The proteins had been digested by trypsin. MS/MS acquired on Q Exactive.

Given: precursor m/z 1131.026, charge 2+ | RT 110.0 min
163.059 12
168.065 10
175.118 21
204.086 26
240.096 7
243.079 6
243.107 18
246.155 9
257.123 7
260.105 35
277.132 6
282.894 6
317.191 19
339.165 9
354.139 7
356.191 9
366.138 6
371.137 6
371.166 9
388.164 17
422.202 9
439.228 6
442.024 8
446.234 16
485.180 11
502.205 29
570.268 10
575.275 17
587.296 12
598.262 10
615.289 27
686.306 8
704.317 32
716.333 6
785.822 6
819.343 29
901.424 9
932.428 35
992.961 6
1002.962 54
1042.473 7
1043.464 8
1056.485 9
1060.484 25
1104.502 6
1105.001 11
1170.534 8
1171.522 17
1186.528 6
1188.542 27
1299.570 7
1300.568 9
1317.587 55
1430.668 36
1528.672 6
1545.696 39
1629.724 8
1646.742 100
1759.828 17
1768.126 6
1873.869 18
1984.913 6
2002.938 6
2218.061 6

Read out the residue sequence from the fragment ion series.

A precursor at m/z 1131.026 with charge 2+ means a neutral mass of 2260.037 Da.

For the y series, read from the C-terminus and start from water plus a proton (19.018):
y1 175.118: +156.100 = R
y2 246.155: +71.037 = A
y3 317.191: +71.036 = A
y4 446.234: +129.043 = E
y5 575.275: +129.041 = E
y6 704.317: +129.042 = E
y7 819.343: +115.026 = D
y8 932.428: +113.085 = L/I
y9 1060.484: +128.056 = Q
y10 1188.542: +128.058 = Q
y11 1317.587: +129.045 = E
y12 1430.668: +113.081 = L/I
y13 1545.696: +115.028 = D
y14 1646.742: +101.046 = T
y15 1759.828: +113.086 = L/I
y16 1873.869: +114.041 = N
Gap between the last y ion and the whole peptide (MH+): 387.18 = a gap that this step does not resolve

b ions: N-terminus first, starting mass one proton (1.007):
b2 260.105: +259.098 = perhaps C(+57.02) + V, or M + Q (order unknown)
b3 388.164: +128.059 = Q
b4 502.205: +114.041 = N
b5 615.289: +113.084 = L/I
b6 716.333: +101.044 = T

Partial sequence: <259.098>QNLTDLEQQLDEEEAAR. I and L are not distinguished.

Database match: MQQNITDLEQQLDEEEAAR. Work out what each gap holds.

- MQ: calculated 259.099, observed 259.098
Calculated mass 2260.028 Da; observed 2260.037 Da.

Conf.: 99%
Assigned peaks: y1 at 175.118 | b2-NH3 at 243.079 | internal QN at 243.107 | y2 at 246.155 | internal QQ at 257.123 | b2 at 260.105 | y3 at 317.191 | internal QNI at 356.191 | b3-NH3 at 371.137 | internal QQN at 371.166 | b3 at 388.164 | y4 at 446.234 | b4-NH3 at 485.180 | b4 at 502.205 | y5 at 575.275 | a5 at 587.296 | b5-NH3 at 598.262 | b5 at 615.289 | y6-H2O at 686.306 | y6 at 704.317 | b6 at 716.333 | y7 at 819.343 | y8 at 932.428 | y17-NH3 2+ at 992.961 | y9-H2O at 1042.473 | y9-NH3 at 1043.464 | y18-H2O 2+ at 1056.485 | y9 at 1060.484 | y10-H2O at 1170.534 | y10-NH3 at 1171.522 | y10 at 1188.542 | y11-H2O at 1299.570 | y11-NH3 at 1300.568 | y11 at 1317.587 | y12 at 1430.668 | y13-NH3 at 1528.672 | y13 at 1545.696 | y14-NH3 at 1629.724 | y14 at 1646.742 | y15 at 1759.828 | y16 at 1873.869 | y17-NH3 at 1984.913